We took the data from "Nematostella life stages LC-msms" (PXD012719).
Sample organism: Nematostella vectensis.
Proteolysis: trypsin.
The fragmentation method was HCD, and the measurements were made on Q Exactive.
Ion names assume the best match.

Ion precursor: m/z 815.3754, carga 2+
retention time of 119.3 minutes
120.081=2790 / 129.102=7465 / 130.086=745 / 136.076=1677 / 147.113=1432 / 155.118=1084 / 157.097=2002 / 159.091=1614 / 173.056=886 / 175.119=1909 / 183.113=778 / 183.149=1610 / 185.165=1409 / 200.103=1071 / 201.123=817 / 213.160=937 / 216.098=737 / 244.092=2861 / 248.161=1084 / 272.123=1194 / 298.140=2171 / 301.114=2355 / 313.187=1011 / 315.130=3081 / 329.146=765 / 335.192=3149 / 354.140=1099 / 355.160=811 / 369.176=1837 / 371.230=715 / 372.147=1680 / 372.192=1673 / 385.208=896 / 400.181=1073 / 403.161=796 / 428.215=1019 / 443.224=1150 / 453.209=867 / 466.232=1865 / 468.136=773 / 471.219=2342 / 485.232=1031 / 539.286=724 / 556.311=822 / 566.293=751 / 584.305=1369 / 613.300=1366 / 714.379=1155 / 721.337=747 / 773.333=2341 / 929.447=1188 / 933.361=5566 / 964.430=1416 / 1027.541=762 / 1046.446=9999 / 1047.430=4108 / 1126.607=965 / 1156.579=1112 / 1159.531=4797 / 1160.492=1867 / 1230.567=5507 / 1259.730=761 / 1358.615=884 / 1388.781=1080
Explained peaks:
m/z 1046.446: y_8
m/z 129.102: a_2
m/z 933.361: y_7
m/z 1230.567: y_10
m/z 1159.531: y_9
m/z 335.192: y_3
m/z 315.130: int(DGAA)
m/z 244.092: int(DGA)
m/z 120.081: Imm-F
m/z 471.219: b_6
m/z 773.333: y_6
m/z 157.097: b_2
m/z 466.232: y_4
m/z 147.113: y_1
m/z 584.305: b_7
m/z 613.300: y_5
m/z 272.123: b_3
m/z 443.224: a_6
m/z 248.161: y_2
m/z 400.181: b_5
m/z 200.103: int(GAA)
m/z 313.187: int(GAAI)
m/z 173.056: int(DG)
m/z 1358.615: y_12
m/z 453.209: b_6-H2O
m/z 556.311: a_7
m/z 468.136: int(C(cam)C(cam)F)
m/z 329.146: b_4
m/z 566.293: b_7-H2O
m/z 130.086: y_1-NH3
Match: GVDGAAILC(cam)C(cam)FMSTK, very strong, 99%
Elemental formula: C68H112N18O22S3
Monoisotopic mass: 1628.7361 Da
Matched intensity: 61%
Backbone bonds with an ion: 13 of 14
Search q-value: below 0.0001
From protein: TIR domain-containing protein (NEMVEDRAFT_v1g243976, A7SAI7)
Residues the ladder does not order: G1-V2